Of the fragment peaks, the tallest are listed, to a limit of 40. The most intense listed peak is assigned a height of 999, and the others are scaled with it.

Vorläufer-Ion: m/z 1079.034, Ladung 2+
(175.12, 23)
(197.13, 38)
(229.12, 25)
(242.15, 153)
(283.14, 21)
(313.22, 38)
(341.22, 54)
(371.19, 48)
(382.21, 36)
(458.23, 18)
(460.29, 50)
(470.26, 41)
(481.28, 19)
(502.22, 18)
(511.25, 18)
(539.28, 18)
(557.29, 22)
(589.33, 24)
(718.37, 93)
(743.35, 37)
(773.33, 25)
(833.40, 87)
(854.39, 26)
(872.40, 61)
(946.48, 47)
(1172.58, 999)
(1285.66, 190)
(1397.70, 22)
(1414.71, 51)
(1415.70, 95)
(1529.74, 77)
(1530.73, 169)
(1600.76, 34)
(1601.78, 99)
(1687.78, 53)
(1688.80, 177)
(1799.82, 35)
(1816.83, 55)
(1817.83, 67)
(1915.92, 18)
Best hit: AAVVESADELPEIDEESVVR, firm, 99%
Elemental formula: C91H149N23O37
Monoisotopic mass: 2156.0485 Da
Share of listed intensity explained: 75%
Backbone bonds with an ion: 14 of 19
Protein: TOM70 protein (SMACR_07824, A0A8S8ZQ78)
Stretches of unproven order: A1-V3, P11-E12, S17-V19
Fragment ions: y1+ = 175.12, internal VE = 229.12, b3+ = 242.15, a4+ = 313.22, b4+ = 341.22, y4+ = 460.29, b5+ = 470.26, b6-H2O+ = 539.28, b6+ = 557.29, y5+ = 589.33, y6+ = 718.37, b8+ = 743.35, y7+ = 833.40, b9-H2O+ = 854.39, b9+ = 872.40, y8+ = 946.48, y10+ = 1172.58, y11+ = 1285.66, y12-NH3+ = 1397.70, y12+ = 1414.71, y13+ = 1529.74, y14+ = 1600.76, y15+ = 1687.78, y16-NH3+ = 1799.82, y16+ = 1816.83, y16+ iso1 = 1817.83, y17+ = 1915.92

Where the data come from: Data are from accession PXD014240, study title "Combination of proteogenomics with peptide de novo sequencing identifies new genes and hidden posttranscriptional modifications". The origin of the sample is Sordaria macrospora. Sample details: strain: R19027 (wild type); genotype: wild type; genome: PRJNA391581; material: mycelium; time: 7 days; medium: BMM liquid medium; method: trypsin digestion, pH 8. Digested with trypsin.